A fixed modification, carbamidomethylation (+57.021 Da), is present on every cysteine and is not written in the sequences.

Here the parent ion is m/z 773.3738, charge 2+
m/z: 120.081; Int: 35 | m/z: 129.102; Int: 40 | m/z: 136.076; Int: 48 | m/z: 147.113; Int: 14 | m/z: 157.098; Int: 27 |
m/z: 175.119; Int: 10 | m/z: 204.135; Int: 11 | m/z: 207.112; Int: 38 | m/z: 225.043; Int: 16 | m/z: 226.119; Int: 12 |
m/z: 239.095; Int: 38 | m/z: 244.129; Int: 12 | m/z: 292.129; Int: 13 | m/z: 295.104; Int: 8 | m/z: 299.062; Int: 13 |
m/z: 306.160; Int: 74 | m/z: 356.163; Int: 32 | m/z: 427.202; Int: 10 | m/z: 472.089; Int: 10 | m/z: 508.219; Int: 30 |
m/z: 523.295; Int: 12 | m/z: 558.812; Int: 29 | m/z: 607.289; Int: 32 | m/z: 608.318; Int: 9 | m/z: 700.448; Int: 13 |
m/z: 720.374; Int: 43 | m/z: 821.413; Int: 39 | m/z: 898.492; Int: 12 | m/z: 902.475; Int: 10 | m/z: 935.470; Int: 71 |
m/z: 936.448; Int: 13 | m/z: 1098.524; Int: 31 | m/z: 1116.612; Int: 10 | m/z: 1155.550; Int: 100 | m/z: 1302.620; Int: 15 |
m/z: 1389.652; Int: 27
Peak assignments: y1+ 175.119; y2+ 306.160; y4+ 508.219; y5+ 607.289; y6+ 720.374; y7+ 821.413; y8+ 935.470; y9+ 1098.524; y10+ 1155.550; y11+ 1302.620; y12+ 1389.652; b2+ 157.098; b3+ 244.129; b3-H2O+ 226.119; a2+ 129.102; int. SFG 292.129; Imm-F 120.081; Imm-Y 136.076
Matches: {"GVSFGYNTLVSDMR": 0.99}
PTMs: none
Molecular formula: C67H104N18O22S
Monoisotopic mass: 1544.7293 Da
Precursor mass error: +2.4 ppm
Intensity explained: 69%
Bond coverage: 11 of 13
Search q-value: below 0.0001
Source protein: 2-dehydro-3-deoxyphosphooctonate aldolase (kdsA, Q57D06)
Observed mass: 1544.733 Da
Order taken from the database: G1-V2, S11-D12

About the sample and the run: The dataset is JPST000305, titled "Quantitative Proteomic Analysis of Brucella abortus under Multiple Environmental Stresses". The analysed material came from Brucella abortus. Sample conditions: strain: 104-M; material: cells. The peptides result from digestion with trypsin. Mass spectrometer used: Q Exactive.